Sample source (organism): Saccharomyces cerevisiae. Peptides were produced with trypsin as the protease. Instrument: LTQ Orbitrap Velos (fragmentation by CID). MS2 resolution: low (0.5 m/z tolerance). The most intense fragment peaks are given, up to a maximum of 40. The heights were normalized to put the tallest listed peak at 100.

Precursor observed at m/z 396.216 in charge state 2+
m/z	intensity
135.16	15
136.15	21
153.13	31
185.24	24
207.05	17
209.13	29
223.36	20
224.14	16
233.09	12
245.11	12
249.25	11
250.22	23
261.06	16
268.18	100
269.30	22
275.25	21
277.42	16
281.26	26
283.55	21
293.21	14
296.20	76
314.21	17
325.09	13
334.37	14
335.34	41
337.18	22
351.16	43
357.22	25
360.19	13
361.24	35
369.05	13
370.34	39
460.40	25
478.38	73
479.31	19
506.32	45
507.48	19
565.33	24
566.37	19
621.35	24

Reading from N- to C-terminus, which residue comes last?
The residue is lysine (K).

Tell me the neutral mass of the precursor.
It is 790.417 Da, since (m/z − 1.00728) × 2 gives that value.

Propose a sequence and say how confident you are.
  EPSPLDK[Label:13C(6)] (98%)

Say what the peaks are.
y1-H2O	135.16
y1-NH3	136.15
y1	153.13
b2-H2O	209.13
y2	268.18
b3-H2O	296.20
b3	314.21
y4	478.38
y4 iso1	479.31
b5-H2O	506.32
b5-H2O iso1	507.48
y5	565.33
b6-H2O	621.35